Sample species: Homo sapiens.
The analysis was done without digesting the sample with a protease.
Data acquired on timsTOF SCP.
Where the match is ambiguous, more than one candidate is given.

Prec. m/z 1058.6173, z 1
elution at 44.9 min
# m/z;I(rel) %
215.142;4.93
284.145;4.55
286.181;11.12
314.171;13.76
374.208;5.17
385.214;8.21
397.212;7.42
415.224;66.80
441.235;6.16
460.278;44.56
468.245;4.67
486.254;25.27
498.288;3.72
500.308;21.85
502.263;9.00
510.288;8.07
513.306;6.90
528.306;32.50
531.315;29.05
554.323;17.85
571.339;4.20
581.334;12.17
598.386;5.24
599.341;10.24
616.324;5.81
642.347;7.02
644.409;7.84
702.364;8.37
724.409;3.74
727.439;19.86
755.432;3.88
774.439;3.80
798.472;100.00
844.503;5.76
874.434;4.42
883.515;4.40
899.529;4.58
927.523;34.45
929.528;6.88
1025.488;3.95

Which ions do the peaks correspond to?
798.472 -> b8 | 415.224 -> b4 | 460.278 -> y4 | 927.523 -> b9 | 528.306 -> b5 | 531.315 -> y5 | 500.308 -> a5 | 727.439 -> b7 | 314.171 -> y3-H2O | 581.334 -> b6-H2O | 286.181 -> b3 | 599.341 -> b6 | 385.214 -> internal-AEIA | 510.288 -> b5-H2O | 644.409 -> y6 | 513.306 -> y5-H2O | 844.503 -> y8 | 215.142 -> b2 | 899.529 -> a9 | 755.432 -> y7-H2O

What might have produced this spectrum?
TLAEIAKAEL
ID confidence: 99%
Other possibilities: none found

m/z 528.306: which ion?
What appears at m/z 528.306 is b5, namely the first 5 residues (TLAEI), charge 1+.